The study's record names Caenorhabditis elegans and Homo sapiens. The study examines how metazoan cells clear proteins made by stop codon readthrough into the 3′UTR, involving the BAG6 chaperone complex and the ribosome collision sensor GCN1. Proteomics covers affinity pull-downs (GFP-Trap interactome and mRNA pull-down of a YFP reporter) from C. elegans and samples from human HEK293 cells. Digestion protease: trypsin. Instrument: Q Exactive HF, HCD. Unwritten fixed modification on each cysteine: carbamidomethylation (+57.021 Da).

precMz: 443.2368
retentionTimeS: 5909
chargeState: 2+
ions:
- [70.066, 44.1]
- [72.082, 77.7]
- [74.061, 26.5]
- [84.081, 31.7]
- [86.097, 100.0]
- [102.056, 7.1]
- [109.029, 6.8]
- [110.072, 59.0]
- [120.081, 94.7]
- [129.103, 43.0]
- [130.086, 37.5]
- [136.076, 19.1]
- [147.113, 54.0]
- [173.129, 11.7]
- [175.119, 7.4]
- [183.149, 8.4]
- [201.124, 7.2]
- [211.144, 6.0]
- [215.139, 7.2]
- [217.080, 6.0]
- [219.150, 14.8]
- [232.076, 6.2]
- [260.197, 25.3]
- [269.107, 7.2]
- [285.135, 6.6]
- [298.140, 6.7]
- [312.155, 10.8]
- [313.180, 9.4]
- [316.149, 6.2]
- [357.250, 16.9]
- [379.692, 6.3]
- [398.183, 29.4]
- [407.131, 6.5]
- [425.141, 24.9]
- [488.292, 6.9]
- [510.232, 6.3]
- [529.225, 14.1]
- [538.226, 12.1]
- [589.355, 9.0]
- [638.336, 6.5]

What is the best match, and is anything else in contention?
(ac)-AFHMPLK - very strong, 99%

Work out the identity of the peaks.
70.07 imm. P | 84.08 imm. K-17 | 86.10 imm. L/I | 110.07 imm. H | 120.08 imm. F | 129.10 y(1)-18 | 130.09 y(1)-17 | 147.11 y(1) | 183.15 int. PL-28 | 211.14 int. PL | 260.20 y(2) | 269.11 int. HM | 285.14 int. FH | 313.18 y(5)^2+ | 357.25 y(3) | 398.18 b(3) | 488.29 y(4) | 529.23 b(4)

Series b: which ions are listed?
b3 and b4.

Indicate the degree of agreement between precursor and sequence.
Taking 443.2362 as the calculated m/z, the error equals +1.4 ppm.

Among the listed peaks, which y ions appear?
y1, y2, y3, y4 and y5.